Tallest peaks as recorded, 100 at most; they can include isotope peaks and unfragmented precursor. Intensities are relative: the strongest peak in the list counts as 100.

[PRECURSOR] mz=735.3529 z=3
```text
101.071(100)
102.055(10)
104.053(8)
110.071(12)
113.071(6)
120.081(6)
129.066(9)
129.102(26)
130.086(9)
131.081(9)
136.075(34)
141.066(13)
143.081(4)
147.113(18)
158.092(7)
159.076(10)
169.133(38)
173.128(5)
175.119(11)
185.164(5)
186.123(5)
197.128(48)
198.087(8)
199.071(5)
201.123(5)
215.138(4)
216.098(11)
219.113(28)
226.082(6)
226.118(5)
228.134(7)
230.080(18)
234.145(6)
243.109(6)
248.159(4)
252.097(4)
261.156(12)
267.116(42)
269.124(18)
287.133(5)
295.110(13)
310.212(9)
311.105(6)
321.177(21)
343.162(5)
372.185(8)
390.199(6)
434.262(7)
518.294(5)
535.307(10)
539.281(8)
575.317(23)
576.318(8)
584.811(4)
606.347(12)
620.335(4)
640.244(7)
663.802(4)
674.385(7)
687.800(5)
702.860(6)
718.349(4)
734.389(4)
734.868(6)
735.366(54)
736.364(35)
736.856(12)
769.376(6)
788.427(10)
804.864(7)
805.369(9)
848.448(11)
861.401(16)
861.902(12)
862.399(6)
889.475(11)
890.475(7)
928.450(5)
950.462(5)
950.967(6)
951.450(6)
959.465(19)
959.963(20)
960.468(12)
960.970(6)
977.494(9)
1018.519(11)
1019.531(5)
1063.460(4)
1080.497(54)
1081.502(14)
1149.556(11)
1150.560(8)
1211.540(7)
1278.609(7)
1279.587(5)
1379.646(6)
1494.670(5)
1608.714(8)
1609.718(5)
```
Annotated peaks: 147.11 (y1 +K); 261.16 (y2 +N); 131.08 (y2^2); 390.20 (y3 +E); 518.29 (y4 +K); 575.32 (y5 +G); 674.39 (y6 +V); 788.43 (y7 +N); 889.48 (y8 +T); 1018.52 (y9 +E); 1149.56 (y10 +M); 1278.61 (y11 +E); 1379.65 (y12 +T); 1494.67 (y13 +D); 1608.71 (y14 +N); 804.86 (y14^2); 861.40 (y15^2 +I); 959.47 (y17^2 +PV); 159.08 (b2 +AS); 287.13 (b3 +Q); 129.10 (y1-H2O); 130.09 (y1-NH3); 372.19 (y3-H2O); 950.46 (y17-H2O^2); 141.07 (b2-H2O); 269.12 (b3-H2O); 310.21 (PVI internal); 343.16 (IND internal); 539.28 (PVIND internal); 101.07 (immonium Q); 102.06 (immonium E); 104.05 (immonium M); 576.32 (y5 13C); 805.37 (y14^2 13C); 861.90 (y15^2 13C); 862.40 (y15^2 13C2); 890.48 (y8 13C); 950.97 (y17-H2O^2 13C); 959.96 (y17^2 13C); 960.47 (y17^2 13C2); 960.97 (y17^2 13C3); 1019.53 (y9 13C); 1150.56 (y10 13C); 1609.72 (y14 13C)
Candidate peptides:
- ASQPVINDTEMETNVGKENK	near certain, 99%
Modifications: none | Chemical formula: C90H150N26O36S | Theoretical neutral mass: 2203.0427 Da | Precursor error: -2.6 ppm | Explained intensity: 44% | Bonds covered: 17 of 19 | Organism: Drosophila melanogaster

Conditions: Source organism: Drosophila melanogaster. The peptides come from proteins digested with trypsin. Which instrument and fragmentation? Q Exactive and HCD.